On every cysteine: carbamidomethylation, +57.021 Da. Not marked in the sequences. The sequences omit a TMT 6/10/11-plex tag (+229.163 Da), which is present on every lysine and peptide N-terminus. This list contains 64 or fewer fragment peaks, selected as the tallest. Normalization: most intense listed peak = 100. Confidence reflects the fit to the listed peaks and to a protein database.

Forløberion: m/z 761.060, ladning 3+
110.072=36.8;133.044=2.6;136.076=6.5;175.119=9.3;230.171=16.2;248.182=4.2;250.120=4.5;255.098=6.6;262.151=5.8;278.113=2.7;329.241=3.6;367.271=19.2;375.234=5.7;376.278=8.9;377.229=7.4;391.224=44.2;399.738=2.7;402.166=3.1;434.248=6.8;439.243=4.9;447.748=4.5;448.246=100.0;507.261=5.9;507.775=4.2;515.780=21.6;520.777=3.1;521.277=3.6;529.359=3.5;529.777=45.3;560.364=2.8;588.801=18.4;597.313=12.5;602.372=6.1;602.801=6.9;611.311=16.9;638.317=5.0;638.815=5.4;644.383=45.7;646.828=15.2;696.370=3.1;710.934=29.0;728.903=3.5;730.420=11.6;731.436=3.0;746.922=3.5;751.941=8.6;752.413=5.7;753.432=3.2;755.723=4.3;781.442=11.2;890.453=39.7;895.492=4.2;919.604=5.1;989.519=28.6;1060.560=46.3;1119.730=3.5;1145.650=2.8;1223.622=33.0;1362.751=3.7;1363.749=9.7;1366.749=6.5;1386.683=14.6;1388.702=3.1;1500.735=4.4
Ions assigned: 175.119: y1, 262.151: y2, 375.234: y3, 730.420: y6, 890.453: y7, 989.519: y8, 1060.560: y9, 1223.622: y10, 1386.683: y11, 1500.735: y12, 329.241: b1, 529.359: b3, 644.383: b4, 781.442: b5, 391.224: b5++, 895.492: b6, 448.246: b6++, 529.777: b7++, 611.311: b8++, 646.828: b9++, 696.370: b10++, 439.243: b6-H2O++, 520.777: b7-H2O++, 602.801: b8-NH3++, 638.317: b9-NH3++, 250.120: internal-NY-CO, 278.113: internal-NY, 110.072: immonium H, 133.044: immonium C(cam), 136.076: immonium Y, 230.171: intact tag, 521.277: b7-H2O++ 13C, 638.815: b9-NH3++ 13C
Candidates, best first:
1) VTVDHNYYAVCQNLLSR, probability 0.99
Modified residues: only the fixed ones | Elemental formula: C97[13C]4H158N27[15N]O30S | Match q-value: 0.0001 | Protein: Ab2-095 (Dipk2a, Q7TP59) | Location: 116-132 | Protein's organism: Rattus norvegicus | Order not shown by the fragments: T2-V3, Q12-L14

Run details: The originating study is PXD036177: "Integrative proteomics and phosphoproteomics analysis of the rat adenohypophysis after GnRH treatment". Species sampled: Rattus norvegicus. The sample: material: adenohypophysis; multiplexed conditions: negative control and GnRH (gonadorelin) treated. Proteins were cut into peptides with trypsin. Measured on Q Exactive HF (HCD).